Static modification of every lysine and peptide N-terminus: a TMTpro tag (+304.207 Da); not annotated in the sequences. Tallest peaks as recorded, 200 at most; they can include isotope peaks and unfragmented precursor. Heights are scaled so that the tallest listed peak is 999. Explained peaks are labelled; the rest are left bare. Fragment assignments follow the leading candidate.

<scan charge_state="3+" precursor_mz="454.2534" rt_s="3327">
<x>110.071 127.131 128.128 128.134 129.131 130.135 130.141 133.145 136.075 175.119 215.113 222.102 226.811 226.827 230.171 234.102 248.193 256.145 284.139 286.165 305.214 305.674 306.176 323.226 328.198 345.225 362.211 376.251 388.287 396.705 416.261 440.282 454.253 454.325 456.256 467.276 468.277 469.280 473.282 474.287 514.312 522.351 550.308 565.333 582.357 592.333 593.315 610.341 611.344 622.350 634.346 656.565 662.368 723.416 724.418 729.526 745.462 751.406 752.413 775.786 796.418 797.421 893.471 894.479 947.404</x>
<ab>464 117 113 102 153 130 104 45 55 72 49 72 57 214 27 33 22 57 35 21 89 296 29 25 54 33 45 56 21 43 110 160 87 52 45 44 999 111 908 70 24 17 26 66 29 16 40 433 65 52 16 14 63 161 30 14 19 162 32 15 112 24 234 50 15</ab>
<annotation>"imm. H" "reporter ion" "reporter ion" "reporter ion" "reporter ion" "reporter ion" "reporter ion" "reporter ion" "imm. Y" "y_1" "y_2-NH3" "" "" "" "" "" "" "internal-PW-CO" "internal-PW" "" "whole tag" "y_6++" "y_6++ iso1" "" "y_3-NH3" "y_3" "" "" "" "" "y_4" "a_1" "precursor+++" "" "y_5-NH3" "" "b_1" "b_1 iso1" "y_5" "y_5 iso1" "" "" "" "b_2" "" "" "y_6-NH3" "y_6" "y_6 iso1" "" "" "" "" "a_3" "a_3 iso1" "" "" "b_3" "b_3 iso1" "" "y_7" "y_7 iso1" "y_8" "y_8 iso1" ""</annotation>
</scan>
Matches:
1. YPWHGALGR 0.99
Modifications: only the fixed ones
Elemental formula: C58[13C]7H94N16[15N]2O14
Bonds covered: 7 of 8
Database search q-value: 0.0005
Stretches of unproven order: L7-G8

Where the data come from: The protein sample was treated with trypsin for digestion. The instrument in this experiment was Orbitrap Fusion Lumos.